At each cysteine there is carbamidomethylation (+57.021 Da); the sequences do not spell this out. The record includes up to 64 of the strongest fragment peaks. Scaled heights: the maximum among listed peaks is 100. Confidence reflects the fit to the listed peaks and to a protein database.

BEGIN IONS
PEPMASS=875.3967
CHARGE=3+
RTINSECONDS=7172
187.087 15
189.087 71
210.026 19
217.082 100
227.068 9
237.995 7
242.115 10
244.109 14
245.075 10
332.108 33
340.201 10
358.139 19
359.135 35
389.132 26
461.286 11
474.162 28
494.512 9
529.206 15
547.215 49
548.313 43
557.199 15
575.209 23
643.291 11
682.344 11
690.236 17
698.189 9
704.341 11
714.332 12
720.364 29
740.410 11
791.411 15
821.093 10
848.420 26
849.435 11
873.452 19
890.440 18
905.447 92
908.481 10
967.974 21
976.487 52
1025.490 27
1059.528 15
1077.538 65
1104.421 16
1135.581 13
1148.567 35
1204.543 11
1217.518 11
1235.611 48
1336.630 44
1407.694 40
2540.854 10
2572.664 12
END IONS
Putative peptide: SEDGWDGVEELATSATAGGAGDSSAKR
Conf.: secure, 99%
Other contenders: nothing close
Mods: none; Molecular formula: C106H166N32O46; Precursor error: +1.9 ppm; Explained intensity: 80%; Backbone bonds with an ion: 18 of 26; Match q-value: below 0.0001; From protein: Ribosomal protein L9 domain-containing protein (LtaPh_0802300, A0A640K9C0); Position in protein: 221-247; Protein's organism: Leishmania tarentolae; Residues the ladder does not order: S1-E2, G7-E10, G21-D22, S24-R27
Annotation:
b2: 217.082
y10: 905.447
a2: 189.087
y12: 1077.538
y11: 976.487
a5: 547.215
y14: 1235.611
y15: 1336.630
y5: 548.313
y16: 1407.694
internal DGW: 359.135
y13: 1148.567
b3: 332.108
y7: 720.364
internal DGWD: 474.162
y22²⁺: 1025.490
b4: 389.132
y9: 848.420
b5: 575.209
y21²⁺: 967.974
b6: 690.236
b10: 1104.421
y12-H2O: 1059.528
b5-H2O: 557.199
y8: 791.411
internal GW: 244.109
y4: 461.286
b11: 1217.518
y25²⁺: 1204.543
y16²⁺: 704.341
internal ED: 245.075
internal ED-H2O: 227.068

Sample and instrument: The study's record names Leishmania tarentolae and Trypanosoma cruzi cruzi. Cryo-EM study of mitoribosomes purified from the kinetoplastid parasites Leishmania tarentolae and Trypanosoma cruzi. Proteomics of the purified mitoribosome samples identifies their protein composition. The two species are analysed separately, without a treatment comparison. The proteins had been digested by trypsin. MS instrument: Q Exactive | fragmentation: HCD.